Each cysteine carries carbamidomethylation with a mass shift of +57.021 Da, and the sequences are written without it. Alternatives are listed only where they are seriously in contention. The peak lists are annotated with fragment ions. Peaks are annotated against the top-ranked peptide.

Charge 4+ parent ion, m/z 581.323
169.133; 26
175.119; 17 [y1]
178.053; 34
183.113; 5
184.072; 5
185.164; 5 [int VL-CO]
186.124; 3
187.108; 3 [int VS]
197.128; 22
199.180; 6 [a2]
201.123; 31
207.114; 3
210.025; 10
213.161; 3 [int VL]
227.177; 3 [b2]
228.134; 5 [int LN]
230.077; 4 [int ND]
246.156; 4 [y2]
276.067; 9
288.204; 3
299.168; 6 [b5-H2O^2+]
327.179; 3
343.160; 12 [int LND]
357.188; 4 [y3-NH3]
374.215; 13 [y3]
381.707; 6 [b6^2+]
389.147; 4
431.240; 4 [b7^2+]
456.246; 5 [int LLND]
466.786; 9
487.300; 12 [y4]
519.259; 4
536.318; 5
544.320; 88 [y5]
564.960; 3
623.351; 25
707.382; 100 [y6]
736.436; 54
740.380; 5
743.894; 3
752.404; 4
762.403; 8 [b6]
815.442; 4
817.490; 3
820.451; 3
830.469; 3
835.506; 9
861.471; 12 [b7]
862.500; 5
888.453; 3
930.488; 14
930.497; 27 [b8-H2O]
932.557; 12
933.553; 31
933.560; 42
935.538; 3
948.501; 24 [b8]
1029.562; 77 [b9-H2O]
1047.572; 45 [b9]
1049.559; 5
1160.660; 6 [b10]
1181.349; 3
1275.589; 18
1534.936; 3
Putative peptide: LLHHNFVSVLLNDLYGIQAR
Probability correct: 0.99
Molecular formula: C107H168N30O28
Matched intensity: 54%
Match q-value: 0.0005
Order not fixed by the main ion series: H3-F6, L11-L14

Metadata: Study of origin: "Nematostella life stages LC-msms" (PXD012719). Species of origin: Nematostella vectensis. Peptides were generated by digestion with trypsin. Spectra were acquired on Q Exactive. Fragment m/z values are singly charged equivalents where a charge could be assigned, and as recorded otherwise.